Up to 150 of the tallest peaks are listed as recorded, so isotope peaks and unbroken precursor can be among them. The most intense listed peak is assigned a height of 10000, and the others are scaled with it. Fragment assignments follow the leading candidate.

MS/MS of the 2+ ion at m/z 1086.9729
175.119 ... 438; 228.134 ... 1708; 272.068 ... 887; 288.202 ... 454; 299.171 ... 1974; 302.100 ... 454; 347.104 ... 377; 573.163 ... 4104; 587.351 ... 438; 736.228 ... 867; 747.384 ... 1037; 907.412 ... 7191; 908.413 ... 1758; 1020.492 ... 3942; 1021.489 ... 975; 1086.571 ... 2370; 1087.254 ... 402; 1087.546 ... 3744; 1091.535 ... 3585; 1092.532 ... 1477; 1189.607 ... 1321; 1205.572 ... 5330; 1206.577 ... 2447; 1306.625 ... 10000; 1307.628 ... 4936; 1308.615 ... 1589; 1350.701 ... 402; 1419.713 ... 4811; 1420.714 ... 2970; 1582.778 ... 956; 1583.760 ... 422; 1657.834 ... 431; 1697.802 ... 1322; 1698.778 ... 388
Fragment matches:
- y1, 175.119
- b2-H2O, 272.068
- y2, 288.202
- internal NAI, 299.171
- internal GED, 302.100
- b3, 347.104
- b5-H2O, 573.163
- y5, 587.351
- b6-H2O, 736.228
- y6, 747.384
- y7, 907.412
- y7 M+1, 908.413
- y8, 1020.492
- y8 M+1, 1021.489
- y9, 1091.535
- y9 M+1, 1092.532
- y10, 1205.572
- y10 M+1, 1206.577
- y11, 1306.625
- y11 M+1, 1307.628
- y12, 1419.713
- y12 M+1, 1420.714
- y13, 1582.778
- y14, 1697.802
Peptide: EC[+57.0215]GEDYLTNAIC[+57.0215]C[+57.0215]GELLR
Match probability: 99%
Mods: carbamidomethylation on C2, carbamidomethylation on C12 and carbamidomethylation on C13 | Formula: C88H141N25O33S3 | Error: +1.2 ppm | Bond coverage: 13 of 17 | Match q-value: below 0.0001 | From protein: Histidine kinase (PP_4910, Q88DB7) | Species: Pseudomonas putida | Observed mass: 2171.931 Da | Residues whose order the peaks leave open: E1-G3, G14-L16

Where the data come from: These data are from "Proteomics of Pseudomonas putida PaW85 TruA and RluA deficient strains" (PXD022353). The sample was taken from Pseudomonas putida KT2440. Digestion: trypsin. Measurements were performed with LTQ Orbitrap XL as the instrument.